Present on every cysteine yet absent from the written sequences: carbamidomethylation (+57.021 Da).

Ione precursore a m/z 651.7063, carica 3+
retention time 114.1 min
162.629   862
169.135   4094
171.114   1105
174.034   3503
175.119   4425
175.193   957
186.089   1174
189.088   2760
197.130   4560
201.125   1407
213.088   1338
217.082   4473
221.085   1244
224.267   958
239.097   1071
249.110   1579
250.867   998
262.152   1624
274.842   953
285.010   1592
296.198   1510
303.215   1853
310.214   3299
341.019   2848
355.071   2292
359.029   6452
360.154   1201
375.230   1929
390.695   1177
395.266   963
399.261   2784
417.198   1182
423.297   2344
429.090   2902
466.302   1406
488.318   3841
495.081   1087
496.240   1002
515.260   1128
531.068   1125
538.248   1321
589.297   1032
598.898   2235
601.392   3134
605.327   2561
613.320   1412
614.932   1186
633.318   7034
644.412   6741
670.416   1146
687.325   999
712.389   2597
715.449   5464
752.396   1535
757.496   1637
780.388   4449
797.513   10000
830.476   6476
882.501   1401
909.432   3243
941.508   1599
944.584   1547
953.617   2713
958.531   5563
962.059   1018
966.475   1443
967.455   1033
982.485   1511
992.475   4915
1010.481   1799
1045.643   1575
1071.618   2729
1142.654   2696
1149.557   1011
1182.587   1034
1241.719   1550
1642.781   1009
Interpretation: SELSPVVVALQDAGVLISR
P(correct): 99%
Mods: none | Formula: C86H149N23O28 | Monoisotopic mass: 1952.0942 Da | Intensity explained: 35% | Bond coverage: 14 of 18 | Protein: Lipid desaturase domain-containing protein (CHLRE_16g673001v5, A0A2K3CVL1) | Residues: 357-375 | Precursor neutral mass: 1952.097 Da | Residues whose order the peaks leave open: S1-E2, L3-S4, P5-V6, G14-V15
Assigned peaks:
y1: 175.119
a2: 189.088
b2: 217.082
y2: 262.152
internal-PVV: 296.198
y3: 375.230
internal-PVVV: 395.266
b4: 417.198
internal-PVVVA: 466.302
y4: 488.318
b5-H2O: 496.240
b6: 613.320
y6: 644.412
b7: 712.389
y7: 715.449
y8: 830.476
b9: 882.501
y9-NH3: 941.508
y9: 958.531
y10: 1071.618
y11: 1142.654
y12: 1241.719
Probably co-isolated: RMPTFFETFPVLLLDK, charge 3, m/z 652.02; its peaks: y5 601.392, b5 633.318, b6 780.388, y7 797.513, b7 909.432, y8 944.584, b8 1010.481

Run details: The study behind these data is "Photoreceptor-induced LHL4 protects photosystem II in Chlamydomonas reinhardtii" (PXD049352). The sample was taken from Chlamydomonas reinhardtii. Protein digestion was performed with trypsin. Which instrument? Orbitrap Exploris 480.